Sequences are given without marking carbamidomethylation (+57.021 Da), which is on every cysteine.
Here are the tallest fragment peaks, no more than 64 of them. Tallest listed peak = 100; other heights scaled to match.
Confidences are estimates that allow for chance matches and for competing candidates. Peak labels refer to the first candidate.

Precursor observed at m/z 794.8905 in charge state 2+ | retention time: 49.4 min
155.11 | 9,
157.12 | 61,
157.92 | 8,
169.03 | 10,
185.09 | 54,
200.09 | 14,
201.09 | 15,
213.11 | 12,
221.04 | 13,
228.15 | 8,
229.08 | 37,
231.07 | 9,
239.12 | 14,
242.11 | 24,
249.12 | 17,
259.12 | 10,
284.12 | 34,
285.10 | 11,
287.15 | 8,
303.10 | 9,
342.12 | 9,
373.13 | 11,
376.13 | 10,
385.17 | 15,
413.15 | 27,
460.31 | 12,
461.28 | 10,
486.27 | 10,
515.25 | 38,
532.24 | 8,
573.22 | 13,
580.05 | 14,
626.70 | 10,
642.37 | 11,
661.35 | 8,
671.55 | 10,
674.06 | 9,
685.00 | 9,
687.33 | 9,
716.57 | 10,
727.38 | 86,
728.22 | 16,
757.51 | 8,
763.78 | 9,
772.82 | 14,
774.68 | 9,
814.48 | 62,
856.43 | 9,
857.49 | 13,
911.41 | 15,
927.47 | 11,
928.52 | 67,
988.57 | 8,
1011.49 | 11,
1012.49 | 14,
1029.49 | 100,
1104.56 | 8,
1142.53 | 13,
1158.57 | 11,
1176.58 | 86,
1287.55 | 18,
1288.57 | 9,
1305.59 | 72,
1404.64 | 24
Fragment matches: y1 +K[Label:13C(6)15N(2)] = 155.11, y2 +S = 242.11, y4 +CL = 515.25, y6 +PD = 727.38, y7 +S = 814.48, y8 +N = 928.52, y9 +T = 1029.49, y10 +F = 1176.58, y11 +E = 1305.59, y12 +V = 1404.64, b2 +AL = 185.09, b3 +V = 284.12, b4 +E = 413.15, b6 +FT = 661.35, y8-NH3 = 911.41, y9-H2O = 1011.49, y10-H2O = 1158.57, y11-H2O = 1287.55, a2 = 157.12, a4 = 385.17, a5 = 532.24, y6 M+1 = 728.22
Assignment: ALVEFTNSPDCLSK[Label:13C(6)15N(2)]
Certainty: 0.99
PTMs: a heavy SILAC label on K14 | Calculated mass: 1587.7694 Da | Precursor mass error: -1.9 ppm | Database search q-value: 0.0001 | Species: Homo sapiens | Observed mass: 1587.766 Da | Residues the ladder does not order: A1-L2, P9-D10, C11-L12

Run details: Sample from Homo sapiens. The sample: strain: HEK293 Flp-In T-REx; material: whole cell lysate; medium: SILAC DMEM high glucose with 10% dialyzed FBS; time: 72 h after siRNA transfection; silac mix: TRABD siRNA versus non-targeting siRNA. Cleaved with trypsin. These are HCD spectra acquired on Orbitrap Ascend. Fragment tolerance: 0.5 m/z.